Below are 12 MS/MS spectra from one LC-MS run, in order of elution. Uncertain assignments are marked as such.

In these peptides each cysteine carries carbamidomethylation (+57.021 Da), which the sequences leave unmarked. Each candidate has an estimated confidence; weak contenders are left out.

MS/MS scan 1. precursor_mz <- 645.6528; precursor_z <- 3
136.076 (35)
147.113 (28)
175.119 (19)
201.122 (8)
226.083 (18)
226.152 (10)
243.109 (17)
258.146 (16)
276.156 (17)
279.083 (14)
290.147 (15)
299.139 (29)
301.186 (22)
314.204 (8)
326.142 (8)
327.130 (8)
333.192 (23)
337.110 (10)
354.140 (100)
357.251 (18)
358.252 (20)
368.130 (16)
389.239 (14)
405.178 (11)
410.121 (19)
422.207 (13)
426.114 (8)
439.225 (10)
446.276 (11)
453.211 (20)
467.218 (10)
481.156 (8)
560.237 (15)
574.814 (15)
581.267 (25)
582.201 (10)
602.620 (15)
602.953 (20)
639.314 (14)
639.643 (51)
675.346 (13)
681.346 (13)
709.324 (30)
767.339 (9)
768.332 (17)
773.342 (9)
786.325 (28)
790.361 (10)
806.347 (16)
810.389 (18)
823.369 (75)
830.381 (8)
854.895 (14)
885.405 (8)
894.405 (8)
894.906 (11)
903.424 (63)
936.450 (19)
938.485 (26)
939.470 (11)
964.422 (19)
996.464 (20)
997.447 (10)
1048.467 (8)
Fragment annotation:
147.113,y1
276.156,y2
389.239,y3
681.346,y5
810.389,y6
938.485,y7
574.814,y9²⁺
675.346,y12²⁺
854.895,y15²⁺
903.424,y16²⁺
602.620,y16³⁺
226.152,b2
786.325,b8
996.464,b10
773.342,b14²⁺
894.405,b16²⁺
258.146,y2-H2O
894.906,y16-NH3²⁺
885.405,b16-H2O²⁺
639.314,prec-H2O³⁺
639.643,prec-NH3³⁺
136.076,Imm-Y
602.953,y16³⁺ M+1
Proposed peptide: KPEDDGGSPIKEYEIEK via the M+1 peak
Probability: 0.99

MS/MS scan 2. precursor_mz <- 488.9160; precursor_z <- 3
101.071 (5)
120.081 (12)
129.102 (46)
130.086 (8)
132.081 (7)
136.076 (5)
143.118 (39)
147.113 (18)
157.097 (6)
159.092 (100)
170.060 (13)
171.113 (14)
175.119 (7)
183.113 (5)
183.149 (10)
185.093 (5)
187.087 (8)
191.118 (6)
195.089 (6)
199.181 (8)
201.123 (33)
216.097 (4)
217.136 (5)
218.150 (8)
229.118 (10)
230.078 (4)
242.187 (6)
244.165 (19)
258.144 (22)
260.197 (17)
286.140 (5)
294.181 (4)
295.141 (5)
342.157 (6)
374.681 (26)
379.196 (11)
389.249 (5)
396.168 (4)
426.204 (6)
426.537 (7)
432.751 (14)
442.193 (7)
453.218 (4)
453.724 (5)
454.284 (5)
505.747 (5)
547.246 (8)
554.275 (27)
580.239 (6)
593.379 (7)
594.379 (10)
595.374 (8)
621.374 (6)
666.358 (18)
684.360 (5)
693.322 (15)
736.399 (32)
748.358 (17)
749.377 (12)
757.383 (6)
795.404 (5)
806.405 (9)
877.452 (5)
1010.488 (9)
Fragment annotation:
147.113,y1
218.150,y2
666.358,y6
795.404,y7
1010.488,y9
505.747,y9²⁺
554.275,y10²⁺
171.113,b2
129.102,y1-H2O
130.086,y1-NH3
201.123,y2-NH3
453.724,y8-NH3²⁺
143.118,a2
442.193,internal PSQE
101.071,Imm-Q
159.092,Imm-W
Proposed peptide: GLWPSQEPDHVAK via the M+1 peak
Probability: 0.99

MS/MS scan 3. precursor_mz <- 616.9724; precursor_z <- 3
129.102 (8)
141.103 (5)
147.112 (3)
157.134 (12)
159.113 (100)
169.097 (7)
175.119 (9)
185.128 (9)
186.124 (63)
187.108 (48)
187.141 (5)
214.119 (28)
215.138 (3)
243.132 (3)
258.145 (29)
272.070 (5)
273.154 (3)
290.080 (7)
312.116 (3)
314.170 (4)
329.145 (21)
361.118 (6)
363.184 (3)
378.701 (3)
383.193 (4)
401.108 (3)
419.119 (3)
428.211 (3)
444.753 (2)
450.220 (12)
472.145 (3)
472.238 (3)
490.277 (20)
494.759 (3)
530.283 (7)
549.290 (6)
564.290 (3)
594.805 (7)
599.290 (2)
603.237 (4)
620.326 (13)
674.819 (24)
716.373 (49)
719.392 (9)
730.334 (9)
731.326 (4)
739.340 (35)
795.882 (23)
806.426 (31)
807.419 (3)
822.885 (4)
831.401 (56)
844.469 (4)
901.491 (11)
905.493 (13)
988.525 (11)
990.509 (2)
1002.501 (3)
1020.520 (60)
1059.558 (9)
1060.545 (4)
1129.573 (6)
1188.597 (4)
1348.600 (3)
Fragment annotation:
175.119,y1
490.277,y4
716.373,y6
844.469,y7
901.491,y8
988.525,y9
1059.558,y10
530.283,y10²⁺
1188.597,y11
594.805,y11²⁺
674.819,y12²⁺
739.340,y13²⁺
795.882,y14²⁺
831.401,y15²⁺
187.108,b2
258.145,b3
730.334,y13-H2O²⁺
822.885,y15-NH3²⁺
169.097,b2-H2O
159.113,a2
157.134,internal AL-CO
185.128,internal AL
186.124,internal GK
215.138,internal LE-CO
243.132,internal LE
272.070,internal EC-H2O
273.154,internal SGK
290.080,internal EC
314.170,internal ALE
361.118,internal CEA
Proposed peptide: SVALECEASGKPEPAFR via the M+1 peak
Probability: 0.99

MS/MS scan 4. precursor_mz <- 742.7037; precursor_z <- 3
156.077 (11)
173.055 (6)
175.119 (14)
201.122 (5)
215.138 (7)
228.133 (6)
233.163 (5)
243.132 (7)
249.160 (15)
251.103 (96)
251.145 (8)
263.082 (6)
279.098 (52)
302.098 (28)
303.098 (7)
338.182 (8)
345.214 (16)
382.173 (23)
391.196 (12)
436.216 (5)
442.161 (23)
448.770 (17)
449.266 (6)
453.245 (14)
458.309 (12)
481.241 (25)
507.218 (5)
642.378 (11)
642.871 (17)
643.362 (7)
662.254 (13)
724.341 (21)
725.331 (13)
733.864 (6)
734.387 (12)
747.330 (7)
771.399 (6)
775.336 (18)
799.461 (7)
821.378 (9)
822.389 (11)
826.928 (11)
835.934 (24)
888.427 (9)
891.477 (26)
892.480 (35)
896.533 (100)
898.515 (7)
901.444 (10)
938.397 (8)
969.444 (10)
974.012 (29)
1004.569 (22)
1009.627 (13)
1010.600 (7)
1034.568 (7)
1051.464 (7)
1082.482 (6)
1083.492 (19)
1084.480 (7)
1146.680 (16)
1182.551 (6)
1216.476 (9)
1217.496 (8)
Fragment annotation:
175.119,y1
458.309,y4
896.533,y8
448.770,y8²⁺
1009.627,y9
1146.680,y10
642.378,y11²⁺
835.934,y14²⁺
892.480,y15²⁺
974.012,y16²⁺
279.098,b2
442.161,b3
1216.476,b9
969.444,b16²⁺
826.928,y14-H2O²⁺
251.103,a2
215.138,internal IE-CO
228.133,internal NI
243.132,internal IE
Proposed peptide: DYYIEEEHHIPNNIGLIR via the M+1 peak
Probability: 0.99

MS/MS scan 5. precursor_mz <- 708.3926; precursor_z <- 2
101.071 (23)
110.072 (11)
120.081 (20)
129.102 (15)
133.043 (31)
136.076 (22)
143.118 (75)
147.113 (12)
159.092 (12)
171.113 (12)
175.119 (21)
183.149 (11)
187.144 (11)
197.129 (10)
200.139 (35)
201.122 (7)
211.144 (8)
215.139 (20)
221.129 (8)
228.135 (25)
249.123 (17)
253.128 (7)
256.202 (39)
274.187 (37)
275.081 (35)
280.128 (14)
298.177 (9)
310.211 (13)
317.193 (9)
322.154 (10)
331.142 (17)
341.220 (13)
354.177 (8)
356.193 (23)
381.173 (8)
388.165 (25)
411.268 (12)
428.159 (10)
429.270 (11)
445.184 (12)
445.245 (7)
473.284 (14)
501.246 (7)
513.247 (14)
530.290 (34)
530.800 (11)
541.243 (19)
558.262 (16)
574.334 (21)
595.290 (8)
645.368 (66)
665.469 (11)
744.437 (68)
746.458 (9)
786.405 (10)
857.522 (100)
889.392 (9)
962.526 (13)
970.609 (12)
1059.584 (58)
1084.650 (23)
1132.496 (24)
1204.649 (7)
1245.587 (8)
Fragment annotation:
175.119,y1
317.193,y3
473.284,y5
574.334,y6
645.368,y7
744.437,y8
857.522,y9
970.609,y10
1084.650,y11
171.113,b2
331.142,b3
445.184,b4
428.159,b4-NH3
541.243,b5-NH3
143.118,a2
228.135,internal GVA
341.220,internal NIL
388.165,internal ICN
501.246,internal ICNI
133.043,Imm-C(cam)
Proposed peptide: GICNILVATGVAAR via the M+1 peak
Probability: 0.90

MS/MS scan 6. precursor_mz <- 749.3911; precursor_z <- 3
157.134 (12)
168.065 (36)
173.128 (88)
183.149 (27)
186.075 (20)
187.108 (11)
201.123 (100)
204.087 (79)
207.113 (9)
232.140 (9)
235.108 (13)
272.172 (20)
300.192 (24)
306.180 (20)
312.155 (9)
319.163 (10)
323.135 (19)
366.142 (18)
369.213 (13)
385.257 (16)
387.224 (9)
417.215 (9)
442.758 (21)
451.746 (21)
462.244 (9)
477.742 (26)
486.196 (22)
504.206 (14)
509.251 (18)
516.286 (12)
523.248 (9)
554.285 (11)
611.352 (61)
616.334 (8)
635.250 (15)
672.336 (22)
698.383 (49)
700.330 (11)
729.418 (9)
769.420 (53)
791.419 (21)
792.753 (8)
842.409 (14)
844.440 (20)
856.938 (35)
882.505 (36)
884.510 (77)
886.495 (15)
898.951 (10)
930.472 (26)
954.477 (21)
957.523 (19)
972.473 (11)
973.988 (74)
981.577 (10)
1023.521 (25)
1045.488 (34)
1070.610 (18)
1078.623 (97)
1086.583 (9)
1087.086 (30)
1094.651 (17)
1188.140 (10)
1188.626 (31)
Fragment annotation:
272.172,y2
385.257,y3
611.352,y5
306.180,y5²⁺
698.383,y6
769.420,y7
882.505,y8
981.577,y9
1078.623,y10
791.419,y14²⁺
856.938,y15²⁺
930.472,y16²⁺
973.988,y17²⁺
1023.521,y18²⁺
201.123,b2
300.192,b3
387.224,b4
369.213,b4-H2O
516.286,b5-H2O
173.128,a2
187.108,internal VS
207.113,internal SF-CO
235.108,internal SF
504.206,internal YD[Dehydrated]DK
Proposed peptide: SLVSFMYD[Dehydrated]DKPVLASPEIPR
Probability: 0.45
Close rivals: SLVSFMYDD[Dehydrated]KPVLASPEIPR (0.45)
Positional isomers that this scan does not fully resolve.

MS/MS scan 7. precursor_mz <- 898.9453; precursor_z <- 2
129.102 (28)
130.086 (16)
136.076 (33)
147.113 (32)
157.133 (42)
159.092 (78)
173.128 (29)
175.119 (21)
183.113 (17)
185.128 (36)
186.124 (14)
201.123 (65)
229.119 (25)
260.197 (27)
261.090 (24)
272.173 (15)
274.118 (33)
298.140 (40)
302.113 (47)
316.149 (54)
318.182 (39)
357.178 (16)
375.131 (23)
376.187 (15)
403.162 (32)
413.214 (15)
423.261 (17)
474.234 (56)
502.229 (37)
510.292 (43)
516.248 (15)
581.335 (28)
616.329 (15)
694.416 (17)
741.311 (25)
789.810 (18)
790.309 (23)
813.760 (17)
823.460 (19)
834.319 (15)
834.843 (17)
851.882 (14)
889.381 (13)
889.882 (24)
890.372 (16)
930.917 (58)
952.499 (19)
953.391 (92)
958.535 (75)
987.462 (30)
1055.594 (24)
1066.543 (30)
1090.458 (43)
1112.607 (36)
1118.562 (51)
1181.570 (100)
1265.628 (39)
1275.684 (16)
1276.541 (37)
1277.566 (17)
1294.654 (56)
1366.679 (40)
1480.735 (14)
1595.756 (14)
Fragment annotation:
147.113,y1
260.197,y2
423.261,y3
510.292,y4
581.335,y5
694.416,y6
823.460,y7
952.499,y8
1066.543,y9
1181.570,y10
1294.654,y11
1480.735,y12
1595.756,y13
201.123,b2
316.149,b3
502.229,b4
129.102,y1-H2O
130.086,y1-NH3
183.113,b2-H2O
298.140,b3-H2O
173.128,a2
474.234,a4
403.162,internal TDW
516.248,internal TDWI
136.076,Imm-Y
159.092,Imm-W
Proposed peptide: VTDWIDNEELASYLK via the M+1 peak
Probability: 0.99

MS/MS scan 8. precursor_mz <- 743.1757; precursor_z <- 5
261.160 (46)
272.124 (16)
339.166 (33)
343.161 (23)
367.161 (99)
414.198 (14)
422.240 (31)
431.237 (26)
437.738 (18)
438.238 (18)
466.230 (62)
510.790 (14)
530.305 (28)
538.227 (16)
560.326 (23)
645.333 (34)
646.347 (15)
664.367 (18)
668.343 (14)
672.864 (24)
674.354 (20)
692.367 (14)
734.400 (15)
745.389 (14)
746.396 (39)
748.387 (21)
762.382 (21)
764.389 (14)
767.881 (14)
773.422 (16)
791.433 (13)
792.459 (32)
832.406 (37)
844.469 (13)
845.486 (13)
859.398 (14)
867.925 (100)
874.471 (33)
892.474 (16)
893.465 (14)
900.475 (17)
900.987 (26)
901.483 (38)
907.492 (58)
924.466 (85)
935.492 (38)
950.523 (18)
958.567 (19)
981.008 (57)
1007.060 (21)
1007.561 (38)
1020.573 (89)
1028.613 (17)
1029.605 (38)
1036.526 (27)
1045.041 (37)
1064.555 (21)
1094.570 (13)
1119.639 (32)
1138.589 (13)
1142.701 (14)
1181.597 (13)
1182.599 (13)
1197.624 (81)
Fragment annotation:
431.237,y4
530.305,y5
645.333,y6
1197.624,y11
767.881,y14²⁺
832.406,y15²⁺
867.925,y16²⁺
924.466,y17²⁺
981.008,y18²⁺
1045.041,y19²⁺
1094.570,y20²⁺
1181.597,y22²⁺
261.160,b2
692.367,b7
791.433,b8
892.474,b9
1036.526,y19-NH3²⁺
674.354,b7-H2O
773.422,b8-H2O
874.471,b9-H2O
664.367,a7
343.161,internal IND
Proposed peptide: IFVSSGTVTINDDSSVQILAEEAHPVENLDVNAAR via the M+1 peak
Probability: 0.80
Close rivals: IFVSSGTVTIN[Deamidated]DDSSVQILAEEAHPVENLDVNAAR (0.10)
The 1 Da shift has two readings: isotope or deamidation.

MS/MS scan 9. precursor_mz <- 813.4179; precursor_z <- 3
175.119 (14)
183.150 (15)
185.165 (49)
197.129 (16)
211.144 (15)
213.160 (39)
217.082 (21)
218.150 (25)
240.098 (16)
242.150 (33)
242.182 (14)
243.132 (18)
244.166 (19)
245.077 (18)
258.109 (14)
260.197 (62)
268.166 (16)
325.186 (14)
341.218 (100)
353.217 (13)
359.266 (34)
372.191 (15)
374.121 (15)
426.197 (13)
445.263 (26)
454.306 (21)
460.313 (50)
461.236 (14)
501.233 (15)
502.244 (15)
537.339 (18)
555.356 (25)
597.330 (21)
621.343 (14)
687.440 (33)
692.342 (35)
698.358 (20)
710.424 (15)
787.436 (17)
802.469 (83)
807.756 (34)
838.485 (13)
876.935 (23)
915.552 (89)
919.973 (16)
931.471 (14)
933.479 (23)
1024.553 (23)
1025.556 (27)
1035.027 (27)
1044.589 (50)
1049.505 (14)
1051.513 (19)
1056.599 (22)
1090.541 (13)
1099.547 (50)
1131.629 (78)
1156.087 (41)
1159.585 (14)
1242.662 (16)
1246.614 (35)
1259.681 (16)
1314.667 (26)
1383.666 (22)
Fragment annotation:
260.197,y2
359.266,y3
460.313,y4
687.440,y6
802.469,y7
915.552,y8
1044.589,y9
1131.629,y10
1259.681,y11
213.160,b2
341.218,b3
454.306,b4
555.356,b5
1242.662,y11-NH3
621.343,y11-H2O²⁺
537.339,b5-H2O
787.436,b7-H2O
185.165,a2
217.082,internal SE
240.098,internal EQ-H2O
242.150,internal LQ
243.132,internal EL
245.077,internal DE
258.109,internal EQ
374.121,internal DEE
Proposed peptide: VLQLTSYDEEQSELDNLTVLK via the M+1 peak
Probability: 0.99

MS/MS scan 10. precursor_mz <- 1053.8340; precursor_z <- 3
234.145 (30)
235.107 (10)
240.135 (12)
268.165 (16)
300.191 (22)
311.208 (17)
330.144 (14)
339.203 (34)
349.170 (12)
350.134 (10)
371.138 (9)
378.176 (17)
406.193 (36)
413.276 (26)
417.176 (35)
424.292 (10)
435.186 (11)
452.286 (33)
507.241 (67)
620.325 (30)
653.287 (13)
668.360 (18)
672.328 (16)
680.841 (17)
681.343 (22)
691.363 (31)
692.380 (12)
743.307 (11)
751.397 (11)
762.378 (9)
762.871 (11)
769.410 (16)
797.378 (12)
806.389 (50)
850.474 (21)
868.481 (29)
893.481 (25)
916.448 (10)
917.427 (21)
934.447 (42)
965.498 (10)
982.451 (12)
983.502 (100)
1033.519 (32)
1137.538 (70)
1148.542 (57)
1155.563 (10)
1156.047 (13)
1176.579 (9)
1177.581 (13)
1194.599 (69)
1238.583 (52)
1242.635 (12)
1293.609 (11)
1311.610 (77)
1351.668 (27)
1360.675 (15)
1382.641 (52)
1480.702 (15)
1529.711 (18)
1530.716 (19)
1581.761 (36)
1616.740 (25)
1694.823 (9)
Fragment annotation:
234.145,y2
349.170,y3
406.193,y4
507.241,y5
620.325,y6
691.363,y7
806.389,y8
934.447,y9
1033.519,y10
1148.542,y11
1311.610,y12
1382.641,y13
1529.711,y14
1616.740,y15
982.451,y18²⁺
240.135,b3
339.203,b4
452.286,b5
668.360,b7
769.410,b8
868.481,b9
983.502,b10
1194.599,b12
917.427,y9-NH3
751.397,b8-H2O
850.474,b9-H2O
965.498,b10-H2O
1176.579,b12-H2O
1177.581,b12-NH3
1360.675,b14-H2O
311.208,a4
424.292,a5
235.107,internal SF
268.165,internal PAV
350.134,internal AYD
435.186,internal PSYS
1530.716,y14 M+1
Proposed peptide: APAVITDTVDPNPSYSFAYDVQDALTGDSK via the M+2 peak
Probability: 0.99

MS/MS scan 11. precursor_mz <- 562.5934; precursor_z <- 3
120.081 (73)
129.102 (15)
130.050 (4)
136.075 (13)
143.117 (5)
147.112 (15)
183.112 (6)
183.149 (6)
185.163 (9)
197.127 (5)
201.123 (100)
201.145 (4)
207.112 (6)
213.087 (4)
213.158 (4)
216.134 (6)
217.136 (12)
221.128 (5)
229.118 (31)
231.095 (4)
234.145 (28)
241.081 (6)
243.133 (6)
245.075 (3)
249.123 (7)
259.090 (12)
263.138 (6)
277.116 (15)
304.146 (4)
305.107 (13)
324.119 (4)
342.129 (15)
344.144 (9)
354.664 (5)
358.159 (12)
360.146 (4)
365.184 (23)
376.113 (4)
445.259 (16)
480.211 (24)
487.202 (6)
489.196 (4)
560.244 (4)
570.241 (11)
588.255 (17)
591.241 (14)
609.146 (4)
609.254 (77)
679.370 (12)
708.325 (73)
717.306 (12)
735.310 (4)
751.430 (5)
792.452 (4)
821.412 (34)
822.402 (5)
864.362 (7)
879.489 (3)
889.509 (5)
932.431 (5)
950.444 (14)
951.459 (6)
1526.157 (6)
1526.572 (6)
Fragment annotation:
147.112,y1
234.145,y2
365.184,y3
480.211,y4
609.254,y5
708.325,y6
354.664,y6²⁺
821.412,y7
950.444,y8
229.118,b2
358.159,b3
487.202,b4
588.255,b5
735.310,b6
864.362,b7
129.102,y1-H2O
216.134,y2-H2O
591.241,y5-H2O
932.431,y8-H2O
570.241,b5-H2O
717.306,b6-H2O
201.123,a2
185.163,internal LV-CO
213.087,internal ET-H2O
213.158,internal LV
221.128,internal TF-CO
231.095,internal ET
241.081,internal EE-H2O
243.133,internal LE
245.075,internal ED
249.123,internal TF
259.090,internal EE
277.116,internal FE
344.144,internal VED
376.113,internal EDM
120.081,Imm-F
Proposed peptide: DLEETFELVEDMSK via the M+1 peak
Probability: 0.99

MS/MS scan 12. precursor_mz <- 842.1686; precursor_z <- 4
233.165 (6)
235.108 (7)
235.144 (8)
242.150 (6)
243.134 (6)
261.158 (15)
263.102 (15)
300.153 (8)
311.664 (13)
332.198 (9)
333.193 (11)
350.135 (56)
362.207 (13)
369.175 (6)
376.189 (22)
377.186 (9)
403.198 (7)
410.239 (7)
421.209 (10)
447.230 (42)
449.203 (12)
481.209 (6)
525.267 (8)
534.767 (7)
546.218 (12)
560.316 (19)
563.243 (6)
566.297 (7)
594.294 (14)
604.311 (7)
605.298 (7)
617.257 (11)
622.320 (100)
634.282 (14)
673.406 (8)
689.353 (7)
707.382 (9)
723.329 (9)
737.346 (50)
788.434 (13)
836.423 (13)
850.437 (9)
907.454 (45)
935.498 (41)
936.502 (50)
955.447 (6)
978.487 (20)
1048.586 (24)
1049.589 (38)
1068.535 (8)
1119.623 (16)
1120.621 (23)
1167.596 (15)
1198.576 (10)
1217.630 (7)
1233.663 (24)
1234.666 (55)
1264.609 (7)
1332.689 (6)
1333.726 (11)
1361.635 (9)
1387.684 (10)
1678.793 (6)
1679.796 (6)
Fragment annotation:
261.158,y2
362.207,y3
525.267,y4
622.320,y5
311.664,y5²⁺
737.346,y6
369.175,y6²⁺
850.437,y7
907.454,y8
978.487,y9
1198.576,y11
1361.635,y12
1264.609,y22²⁺
263.102,b2
376.189,b3
447.230,b4
594.294,b5
707.382,b6
836.423,b7
604.311,y5-H2O
605.298,y5-NH3
689.353,b6-H2O
235.108,a2
566.297,a5
242.150,internal LQ
243.134,internal LE
332.198,internal IAF
410.239,internal PALQ
546.218,internal FCTH
Proposed peptide: FDIAFLEPALQFCTHLVYGYAGIDPYTNK via the M+2 peak
Probability: 0.99

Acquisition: The origin of the sample is Psylliodes chrysocephalus. The sample: material: whole body, adult females (pool of 4). Protease used: trypsin. The measurements used Q Exactive as the mass spectrometer and HCD for fragmentation.